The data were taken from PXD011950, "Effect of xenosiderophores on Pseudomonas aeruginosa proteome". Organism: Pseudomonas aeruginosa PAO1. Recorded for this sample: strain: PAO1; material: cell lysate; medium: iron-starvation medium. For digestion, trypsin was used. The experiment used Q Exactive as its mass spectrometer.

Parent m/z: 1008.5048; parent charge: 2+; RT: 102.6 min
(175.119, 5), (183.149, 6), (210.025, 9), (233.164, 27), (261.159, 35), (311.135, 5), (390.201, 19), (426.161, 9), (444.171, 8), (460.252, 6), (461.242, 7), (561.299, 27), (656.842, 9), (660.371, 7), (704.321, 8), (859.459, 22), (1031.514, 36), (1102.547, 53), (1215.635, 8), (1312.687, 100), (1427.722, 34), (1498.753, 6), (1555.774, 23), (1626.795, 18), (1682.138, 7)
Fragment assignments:
mz,ion
175.12,y1 +R
460.25,y4 +GID
561.30,y5 +T
660.37,y6 +V
859.46,y8 +QA
1031.51,y10 +GD
1102.55,y11 +A
1215.64,y12 +I
1312.69,y13 +P
656.84,y13++
1427.72,y14 +D
1498.75,y15 +A
1555.77,y16 +G
1626.80,y17 +A
261.16,b2 +FL
390.20,b3 +E
461.24,b4 +A
704.32,b7 +GAD
233.16,a2
Candidates:
1. FLEAGADPIAGDQAVTGIDR: 99%
Chemical formula: C87H138N24O31
Mass error: -0.5 ppm
Matched intensity: 91%
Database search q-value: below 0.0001
Organism: Pseudomonas aeruginosa
Observed mass: 2014.995 Da